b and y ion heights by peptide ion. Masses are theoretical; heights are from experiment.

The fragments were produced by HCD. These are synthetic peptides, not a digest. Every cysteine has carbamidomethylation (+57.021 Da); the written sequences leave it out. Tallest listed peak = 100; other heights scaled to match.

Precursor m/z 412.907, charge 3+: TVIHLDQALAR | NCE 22
175.119/7 [y1]
201.123/25 [b2]
246.156/11 [y2]
359.240/20 [y3]
430.277/18 [y4]
462.257/25 [y8++]
518.799/100 [y9++]
558.336/6 [y5]
568.333/18 [y10++]
673.363/9 [y6]
679.377/5 [b6]
786.447/19 [y7]
807.436/7 [b7]
878.473/6 [b8]

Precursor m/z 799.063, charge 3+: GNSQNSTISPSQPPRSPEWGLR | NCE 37
172.072/22 [b2]
175.119/33 [y1]
259.104/21 [b3]
345.224/4 [y3]
531.304/43 [y4]
549.296/3 [y9++]
597.823/38 [y10++]
661.852/5 [y11++]
705.368/3 [y12++]
753.894/66 [y13++]
757.399/14 [y6]
797.410/100 [y14++]
844.431/15 [y7]
853.952/60 [y15++]
904.476/40 [y16++]
947.992/50 [y17++]
1005.014/36 [y18++]
1069.043/3 [y19++]
1194.638/5 [y10]

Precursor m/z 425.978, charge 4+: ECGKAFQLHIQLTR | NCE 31
175.119/24 [y1]
195.129/1 [y3++]
276.167/28 [y2]
290.081/3 [b2]
294.184/2 [y7+++]
315.700/6 [y5++]
336.870/1 [y8+++]
384.230/84 [y6++]
385.893/3 [y9+++]
389.251/45 [y3]
395.534/1 [b10+++]
440.772/46 [y7++]
452.270/13 [y11+++]
471.277/59 [y12+++]
504.801/23 [y8++]
517.309/100 [y4]
524.621/42 [y13+++]
536.256/1 [b9++]
578.335/48 [y9++]
592.798/2 [b10++]
613.854/91 [y10++]
630.393/94 [y5]
677.901/4 [y11++]
706.412/2 [y12++]
767.452/48 [y6]
880.536/16 [y7]
1008.595/4 [y8]

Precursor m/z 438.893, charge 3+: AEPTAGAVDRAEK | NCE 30
147.113/29 [y1]
201.087/52 [b2]
298.140/2 [b3]
394.717/5 [y7++]
423.227/26 [y8++]
458.746/47 [y9++]
470.225/4 [b5]
484.743/11 [b10++]
503.294/11 [y4]
509.270/62 [y10++]
557.796/100 [y11++]
618.321/16 [y5]
717.389/23 [y6]
788.426/16 [y7]
845.448/40 [y8]
916.485/48 [y9]
968.480/6 [b10]
1017.532/31 [y10]

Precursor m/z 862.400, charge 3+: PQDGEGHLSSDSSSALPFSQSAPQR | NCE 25
175.119/3 [y1]
226.119/6 [b2]
341.146/5 [b3]
400.230/11 [y3]
471.267/6 [y4]
509.259/43 [y9++]
527.210/2 [b5]
558.299/6 [y5]
562.236/4 [b11++]
565.801/8 [y10++]
649.268/5 [b13++]
686.358/5 [y6]
692.784/9 [b14++]
721.290/2 [b7]
728.303/32 [b15++]
773.390/14 [y7]
784.845/21 [b16++]
833.371/3 [b17++]
834.374/7 [b8]
906.905/3 [b18++]
920.458/9 [y8]
1017.511/100 [y9]
1130.595/7 [y10]
1455.598/5 [b15]
1568.682/13 [b16]

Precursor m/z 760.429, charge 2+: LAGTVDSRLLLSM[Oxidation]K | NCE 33
147.113/83 [y1]
185.128/85 [b2]
242.150/42 [b3]
294.148/51 [y2]
343.198/30 [b4]
381.180/100 [y3]
482.286/16 [y8++]
494.264/42 [y4]
589.334/17 [y10++]
607.348/15 [y5]
639.858/16 [y11++]
668.369/58 [y12++]
703.887/51 [y13++]
720.432/19 [y6]
800.426/21 [b8]
913.510/51 [b9]
963.566/35 [y8]
1026.594/83 [b10]
1078.593/51 [y9]
1139.678/99 [b11]
1177.661/39 [y10]
1226.710/33 [b12]
1373.746/18 [b13]

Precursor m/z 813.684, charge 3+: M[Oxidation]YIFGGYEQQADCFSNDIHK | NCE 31
147.113/50 [y1]
284.172/64 [y2]
311.106/21 [b2]
397.256/42 [y3]
424.190/58 [b3]
510.732/20 [y8++]
512.283/18 [y4]
571.258/28 [b4]
626.326/18 [y5]
685.301/34 [b6]
713.358/74 [y6]
848.365/31 [b7]
860.426/59 [y7]
934.897/45 [y16++]
1008.431/37 [y17++]
1020.457/63 [y8]
1135.484/100 [y9]
1206.521/95 [y10]
1334.579/28 [y11]

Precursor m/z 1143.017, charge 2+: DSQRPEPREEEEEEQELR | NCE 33
175.119/13 [y1]
288.203/25 [y2]
487.226/17 [b4]
545.304/15 [y4]
674.347/12 [y5]
713.321/32 [b6]
786.860/9 [y12++]
803.389/11 [y6]
932.432/8 [y7]
966.475/8 [b8]
999.420/10 [b16++]
1055.962/27 [b17++]
1061.475/9 [y8]
1085.504/100 [y17++]
1190.517/7 [y9]
1224.560/5 [b10]
1353.603/6 [b11]
1572.714/17 [y12]

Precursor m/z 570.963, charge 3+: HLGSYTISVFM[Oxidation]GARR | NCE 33
175.119/34 [y1]
230.143/1 [y4++]
251.150/81 [b2]
377.195/3 [y6++]
395.204/2 [b4]
430.219/2 [b8++]
459.279/3 [y4]
470.245/3 [y8++]
526.787/1 [y9++]
553.287/3 [b10++]
558.267/4 [b5]
577.311/4 [y10++]
606.314/2 [y5]
658.843/4 [y11++]
659.315/7 [b6]
702.359/6 [y12++]
730.869/100 [y13++]
753.382/3 [y6]
768.885/3 [b14++]
772.399/4 [b7]
787.411/47 [y14++]
939.483/2 [y8]
958.499/2 [b9]